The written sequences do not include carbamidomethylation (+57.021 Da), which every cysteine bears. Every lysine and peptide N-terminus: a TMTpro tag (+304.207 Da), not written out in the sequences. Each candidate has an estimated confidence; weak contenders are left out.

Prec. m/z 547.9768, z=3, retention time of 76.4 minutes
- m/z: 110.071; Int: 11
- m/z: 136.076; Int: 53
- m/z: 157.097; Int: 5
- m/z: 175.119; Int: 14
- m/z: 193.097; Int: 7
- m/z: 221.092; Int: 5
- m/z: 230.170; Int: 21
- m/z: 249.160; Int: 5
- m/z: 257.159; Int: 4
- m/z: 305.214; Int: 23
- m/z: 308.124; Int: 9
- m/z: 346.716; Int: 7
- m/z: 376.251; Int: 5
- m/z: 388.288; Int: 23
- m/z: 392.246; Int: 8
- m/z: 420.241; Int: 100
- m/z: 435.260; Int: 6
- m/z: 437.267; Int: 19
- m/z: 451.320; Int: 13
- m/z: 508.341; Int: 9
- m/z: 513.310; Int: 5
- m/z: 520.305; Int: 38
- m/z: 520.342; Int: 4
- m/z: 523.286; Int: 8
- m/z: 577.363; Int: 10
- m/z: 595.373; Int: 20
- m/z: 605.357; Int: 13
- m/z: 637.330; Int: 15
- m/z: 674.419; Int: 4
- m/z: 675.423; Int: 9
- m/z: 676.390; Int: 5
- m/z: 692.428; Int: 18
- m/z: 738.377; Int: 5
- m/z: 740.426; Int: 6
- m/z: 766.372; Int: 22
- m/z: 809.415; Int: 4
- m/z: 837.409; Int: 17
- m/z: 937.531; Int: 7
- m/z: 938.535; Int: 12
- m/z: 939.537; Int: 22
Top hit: SMNEAIPSGK
P(correct): 99%
Modified residues: only the fixed ones
Molecular formula: C58[13C]14H122N14[15N]4O22S
Bond coverage: 9 of 9
From protein: Kin of IRRE-like protein 1 (KIRREL1, Q96J84)
Position in protein: 202-211
Protein's organism: Homo sapiens
Stretches of unproven order: none
Assignments: 305.214 [tag ion], 346.716 [y4^2+], 392.246 [b1], 451.320 [y1], 508.341 [y2], 523.286 [b2], 577.363 [y3-H2O], 595.373 [y3], 637.330 [b3], 674.419 [y4-H2O], 692.428 [y4], 738.377 [a4], 766.372 [b4], 809.415 [a5], 837.409 [b5]

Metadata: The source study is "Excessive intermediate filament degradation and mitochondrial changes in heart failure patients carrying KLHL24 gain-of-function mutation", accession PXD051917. Origin (species): Homo sapiens. Protease for the digest: trypsin. The instrument was Orbitrap Exploris 480, and the fragmentation method was HCD.